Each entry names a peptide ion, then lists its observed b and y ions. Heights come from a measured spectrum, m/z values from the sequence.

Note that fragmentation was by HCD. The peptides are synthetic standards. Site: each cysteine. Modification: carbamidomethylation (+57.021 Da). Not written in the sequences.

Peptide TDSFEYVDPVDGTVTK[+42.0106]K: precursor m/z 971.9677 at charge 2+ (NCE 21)
	pico m/z 1101.579, int. 100 y10
	pico m/z 986.552, int. 78 y9
	pico m/z 1200.647, int. 46 y11
	pico m/z 1363.710, int. 36 y12
	pico m/z 957.384, int. 34 b8
	pico m/z 842.357, int. 32 b7
	pico m/z 743.288, int. 26 b6
	pico m/z 580.225, int. 22 b5
	pico m/z 418.266, int. 16 y3
	pico m/z 790.430, int. 12 y7
	pico m/z 675.404, int. 11 y6
	pico m/z 1492.753, int. 10 y13
	pico m/z 147.113, int. 6 y1
	pico m/z 317.218, int. 6 y2
	pico m/z 863.930, int. 6 y15++
	pico m/z 820.414, int. 5 y14++
	pico m/z 1153.505, int. 5 b10
	pico m/z 451.182, int. 4 b4
	pico m/z 517.334, int. 4 y4
	pico m/z 746.880, int. 4 y13++
	pico m/z 1268.532, int. 4 b11
	pico m/z 1525.669, int. 4 b14
	pico m/z 304.114, int. 3 b3
	pico m/z 682.359, int. 3 y12++
	pico m/z 1626.717, int. 3 b15
	pico m/z 217.082, int. 2 b2
	pico m/z 1796.823, int. 2 b16
	pico m/z 618.382, int. 1 y5
	pico m/z 889.499, int. 1 y8
	pico m/z 1426.601, int. 1 b13

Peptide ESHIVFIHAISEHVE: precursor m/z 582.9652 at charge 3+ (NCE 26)
	pico m/z 148.060, int. 100 y1
	pico m/z 784.384, int. 87 y7
	pico m/z 713.362, int. 80 b6
	pico m/z 517.767, int. 73 y9++
	pico m/z 750.883, int. 73 b13++
	pico m/z 461.225, int. 67 y8++
	pico m/z 640.835, int. 67 y11++
	pico m/z 697.377, int. 67 y12++
	pico m/z 247.129, int. 53 y2
	pico m/z 482.256, int. 53 b8++
	pico m/z 574.317, int. 53 b10++
	pico m/z 354.141, int. 40 b3
	pico m/z 591.301, int. 40 y10++
	pico m/z 600.262, int. 33 y5
	pico m/z 467.225, int. 27 b4
	pico m/z 566.293, int. 27 b5
	pico m/z 682.354, int. 27 b12++
	pico m/z 826.446, int. 27 b7
	pico m/z 384.188, int. 13 y3
	pico m/z 765.907, int. 13 y13++
	pico m/z 921.442, int. 13 y8
	pico m/z 617.833, int. 7 b11++

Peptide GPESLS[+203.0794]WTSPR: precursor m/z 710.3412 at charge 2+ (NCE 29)
	pico m/z 646.331, int. 100 y5
	pico m/z 460.251, int. 53 y4
	pico m/z 359.204, int. 39 y3
	pico m/z 284.124, int. 30 b3
	pico m/z 155.081, int. 29 b2
	pico m/z 936.442, int. 24 y6
	pico m/z 272.172, int. 20 y2
	pico m/z 371.156, int. 12 b4

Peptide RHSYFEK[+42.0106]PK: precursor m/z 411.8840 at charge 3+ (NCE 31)
	pico m/z 244.166, int. 100 y2
	pico m/z 381.199, int. 68 b3
	pico m/z 690.382, int. 64 y5
	pico m/z 294.167, int. 52 b2
	pico m/z 544.263, int. 51 b4
	pico m/z 414.271, int. 48 y3
	pico m/z 543.314, int. 43 y4
	pico m/z 191.103, int. 29 b3++
	pico m/z 147.587, int. 27 b2++
	pico m/z 147.113, int. 15 y1
	pico m/z 820.374, int. 10 b6
	pico m/z 853.445, int. 8 y6
	pico m/z 272.635, int. 7 b4++
	pico m/z 345.695, int. 3 y5++
	pico m/z 346.169, int. 3 b5++
	pico m/z 410.690, int. 3 b6++
	pico m/z 940.477, int. 2 y7
	pico m/z 990.479, int. 2 b7

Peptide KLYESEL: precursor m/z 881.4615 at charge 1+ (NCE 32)
	pico m/z 750.367, int. 100 b6
	pico m/z 405.250, int. 97 b3
	pico m/z 534.292, int. 81 b4
	pico m/z 621.324, int. 54 b5
	pico m/z 348.177, int. 53 y3
	pico m/z 640.282, int. 38 y5
	pico m/z 242.186, int. 28 b2
	pico m/z 477.219, int. 19 y4
	pico m/z 261.145, int. 16 y2

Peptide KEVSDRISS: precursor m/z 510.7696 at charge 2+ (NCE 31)
	pico m/z 763.394, int. 100 y7
	pico m/z 892.437, int. 99 y8
	pico m/z 664.326, int. 45 y6
	pico m/z 462.267, int. 9 y4
	pico m/z 258.145, int. 6 b2
	pico m/z 357.213, int. 6 b3
	pico m/z 577.294, int. 4 y5
	pico m/z 559.272, int. 2 b5

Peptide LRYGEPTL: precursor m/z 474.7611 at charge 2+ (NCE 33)
	pico m/z 619.320, int. 100 b5
	pico m/z 132.102, int. 18 y1
	pico m/z 817.420, int. 16 b7
	pico m/z 358.690, int. 12 b6++
	pico m/z 330.202, int. 10 y3
	pico m/z 490.277, int. 9 b4
	pico m/z 270.192, int. 7 b2
	pico m/z 233.150, int. 5 y2
	pico m/z 409.214, int. 4 b7++
	pico m/z 716.373, int. 4 b6
	pico m/z 310.164, int. 2 b5++
	pico m/z 835.431, int. 2 y7
	pico m/z 433.256, int. 1 b3

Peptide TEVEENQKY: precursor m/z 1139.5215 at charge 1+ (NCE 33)
	pico m/z 231.098, int. 100 b2
	pico m/z 330.166, int. 60 b3
	pico m/z 459.209, int. 45 b4
	pico m/z 310.176, int. 42 y2
	pico m/z 552.278, int. 36 y4
	pico m/z 588.251, int. 31 b5
	pico m/z 681.320, int. 27 y5
	pico m/z 702.294, int. 27 b6
	pico m/z 830.353, int. 27 b7
	pico m/z 810.363, int. 18 y6
	pico m/z 909.431, int. 15 y7
	pico m/z 438.235, int. 10 y3
	pico m/z 958.448, int. 6 b8

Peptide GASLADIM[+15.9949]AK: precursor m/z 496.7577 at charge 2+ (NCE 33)
	pico m/z 664.333, int. 100 y6
	pico m/z 593.296, int. 39 y5
	pico m/z 216.098, int. 32 b3
	pico m/z 478.269, int. 27 y4
	pico m/z 365.185, int. 24 y3
	pico m/z 129.066, int. 19 b2
	pico m/z 777.417, int. 15 y7
	pico m/z 147.113, int. 13 y1
	pico m/z 864.450, int. 13 y8
	pico m/z 218.150, int. 10 y2
	pico m/z 329.182, int. 3 b4
	pico m/z 389.212, int. 2 y7++